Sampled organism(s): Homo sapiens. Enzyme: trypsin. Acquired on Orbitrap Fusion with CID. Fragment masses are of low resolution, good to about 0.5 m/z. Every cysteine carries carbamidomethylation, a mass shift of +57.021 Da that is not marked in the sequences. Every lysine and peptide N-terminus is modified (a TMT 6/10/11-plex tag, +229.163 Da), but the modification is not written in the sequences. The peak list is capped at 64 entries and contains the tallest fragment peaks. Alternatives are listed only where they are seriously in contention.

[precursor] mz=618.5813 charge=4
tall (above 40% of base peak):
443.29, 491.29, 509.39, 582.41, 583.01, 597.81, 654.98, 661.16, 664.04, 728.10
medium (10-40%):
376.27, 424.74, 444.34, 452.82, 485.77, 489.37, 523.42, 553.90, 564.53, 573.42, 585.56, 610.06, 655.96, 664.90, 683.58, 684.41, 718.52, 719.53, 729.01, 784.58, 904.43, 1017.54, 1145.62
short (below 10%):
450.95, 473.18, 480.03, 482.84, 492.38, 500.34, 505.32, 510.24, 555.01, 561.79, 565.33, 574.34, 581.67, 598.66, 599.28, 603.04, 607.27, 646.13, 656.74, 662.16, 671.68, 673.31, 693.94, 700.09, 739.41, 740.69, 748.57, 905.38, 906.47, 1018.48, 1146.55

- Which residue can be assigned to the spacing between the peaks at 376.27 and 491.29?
  A gap of 115.02 fits aspartate (D), residue mass 115.03.

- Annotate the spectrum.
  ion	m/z
y1 +K	376.27
y2 +D	491.29
y3(2+) +K	424.74
y4(2+) +E	489.37
y5(2+) +E	553.90
y6(2+) +G	582.41
y7(2+) +Y	664.04
y7(3+)	443.29
y8(2+) +Q	728.10
y8(3+)	485.77
y9(2+) +I	784.58
y9(3+)	523.42
y10(3+) +W	585.56
b2 +NE	473.18
b5 +SGT	718.52
b6 +W	904.43
b6(2+)	452.82
b7 +I	1017.54
b7(2+)	509.39
b8 +Q	1145.62
b8(2+)	573.42
b9(2+) +Y	654.98
b10(2+) +G	683.58
b4-H2O	599.28
b7-H2O(2+)	500.34
b8-H2O(2+)	564.53
y2 isotope	492.38
b6 isotope	905.38
b7 isotope	1018.48

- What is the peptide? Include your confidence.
  NESGTWIQYGEEKDK
Chance of being right: 99%

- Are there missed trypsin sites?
  1 missed: after K13.